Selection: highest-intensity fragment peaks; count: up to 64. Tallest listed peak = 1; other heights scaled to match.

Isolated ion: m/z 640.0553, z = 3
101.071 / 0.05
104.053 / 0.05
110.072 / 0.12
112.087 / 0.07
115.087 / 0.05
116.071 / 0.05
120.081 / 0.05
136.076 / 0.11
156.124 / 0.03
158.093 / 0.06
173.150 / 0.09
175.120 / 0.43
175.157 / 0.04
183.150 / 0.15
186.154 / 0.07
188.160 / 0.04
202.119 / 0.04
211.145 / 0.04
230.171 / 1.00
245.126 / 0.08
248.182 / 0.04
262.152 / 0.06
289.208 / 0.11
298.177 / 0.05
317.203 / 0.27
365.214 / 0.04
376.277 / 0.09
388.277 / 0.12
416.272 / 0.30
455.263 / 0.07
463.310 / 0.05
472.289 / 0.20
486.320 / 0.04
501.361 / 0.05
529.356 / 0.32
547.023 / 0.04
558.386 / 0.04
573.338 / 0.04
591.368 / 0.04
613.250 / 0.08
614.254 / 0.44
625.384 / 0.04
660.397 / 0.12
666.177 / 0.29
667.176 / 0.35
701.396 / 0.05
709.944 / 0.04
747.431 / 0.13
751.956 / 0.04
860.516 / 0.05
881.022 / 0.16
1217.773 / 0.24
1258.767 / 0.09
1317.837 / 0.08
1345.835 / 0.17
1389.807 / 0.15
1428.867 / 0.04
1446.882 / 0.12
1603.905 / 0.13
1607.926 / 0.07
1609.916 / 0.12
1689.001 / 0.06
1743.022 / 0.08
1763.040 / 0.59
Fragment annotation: y1 +R = 175.120, y2 +S = 262.152, y4 +PL = 472.289, y5 +T = 573.338, y6 +Q = 701.396, y9 +SLK[+229.1629] = 1258.767, y10 +M = 1389.807, y11++ +L = 751.956, b1 +[+229.1629]-S = 317.203, b2 +V = 416.272, b3 +L = 529.356, b4 +M = 660.397, b5 +S = 747.431, b6 +L = 860.516, b7 +K[+229.1629] = 1217.773, b8 +Q = 1345.835, b9 +T = 1446.882, y1-NH3 = 158.093, y2-NH3 = 245.126, y4-NH3 = 455.263, b9-H2O = 1428.867, a1 = 289.208, a2 = 388.277, a3 = 501.361, a8 = 1317.837, internal PL-CO = 183.150, internal PL = 211.145, internal PLS = 298.177, internal SLK[+229.1629] = 558.386, imm Q = 101.071, imm M = 104.053, imm R-NH3 = 112.087, intact tag = 230.171
Peptide matches:
1) [+229.1629]-SVLMSLK[+229.1629]QTPLSR (confidence 99%)
Mods: a TMT 6/10/11-plex tag on the N-terminus and a TMT 6/10/11-plex tag on K7
Elemental formula: C79[13C]8H154N20[15N]2O23S
Monoisotopic mass: 1917.1487 Da
Mass error: -2.4 ppm
Share of listed intensity explained: 58%
Backbone bonds with an ion: 11 of 12
From protein: Clathrin light chain B (CLTB, P09497)
Location: 217-229
Measured neutral mass: 1917.144 Da
Order taken from the database: P10-L11

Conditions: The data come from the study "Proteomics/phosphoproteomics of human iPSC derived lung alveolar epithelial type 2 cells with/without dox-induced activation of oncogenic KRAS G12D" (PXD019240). The sample was sourced from Homo sapiens. Experimental condition: strain: iPSC line with NKX2-1 GFP and SFTPC tdTomato reporters; material: iPSC-derived alveolar epithelial type 2 cells; genotype: doxycycline-inducible KRAS G12D in AAVS1; extract: whole proteome; tmt mix: doxycycline vs vehicle. The proteins were cleaved with trypsin. For these measurements the instrument was Q Exactive HF-X. The peak lists were processed by MaxQuant, which moves fragments of known charge to their 1+ m/z.